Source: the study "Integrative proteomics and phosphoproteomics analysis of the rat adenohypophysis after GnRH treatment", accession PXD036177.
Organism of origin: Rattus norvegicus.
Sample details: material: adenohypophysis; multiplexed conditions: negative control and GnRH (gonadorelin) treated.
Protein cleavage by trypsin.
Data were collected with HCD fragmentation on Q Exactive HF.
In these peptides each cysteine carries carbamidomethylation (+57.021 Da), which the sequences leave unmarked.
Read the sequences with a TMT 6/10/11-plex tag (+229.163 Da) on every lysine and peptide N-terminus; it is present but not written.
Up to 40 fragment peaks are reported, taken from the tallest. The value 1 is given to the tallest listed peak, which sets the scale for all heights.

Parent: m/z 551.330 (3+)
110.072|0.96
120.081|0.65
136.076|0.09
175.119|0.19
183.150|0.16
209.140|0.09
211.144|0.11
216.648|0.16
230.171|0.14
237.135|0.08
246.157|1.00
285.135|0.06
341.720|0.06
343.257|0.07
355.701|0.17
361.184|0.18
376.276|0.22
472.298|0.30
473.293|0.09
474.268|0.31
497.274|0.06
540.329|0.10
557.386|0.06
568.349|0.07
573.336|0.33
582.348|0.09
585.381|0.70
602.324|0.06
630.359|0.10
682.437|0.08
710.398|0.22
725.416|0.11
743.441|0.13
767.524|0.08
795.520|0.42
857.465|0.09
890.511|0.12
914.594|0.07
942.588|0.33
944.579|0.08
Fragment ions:
* 175.119 = y1
* 246.157 = y2
* 361.184 = y3
* 474.268 = y4
* 573.336 = y5
* 710.398 = y6
* 355.701 = y6^2
* 857.465 = y7
* 343.257 = b1
* 472.298 = b2
* 585.381 = b3
* 682.437 = b4
* 795.520 = b5
* 942.588 = b6
* 540.329 = b7^2
* 557.386 = a3
* 767.524 = a5
* 914.594 = a6
* 183.150 = IP-CO internal
* 209.140 = HV-CO internal
* 211.144 = IP internal
* 237.135 = HV internal
* 285.135 = FH internal
* 110.072 = immonium H
* 120.081 = immonium F
* 230.171 = whole tag
Top candidate: IEIPLFHVLN(deam)AR [0.99]
Mods: deamidation on N10
Theoretical neutral mass: 1650.9660 Da
Intensity explained: 83%
Bonds covered: 11 of 11
Measured neutral mass: 1650.968 Da
Residues whose order the peaks leave open: none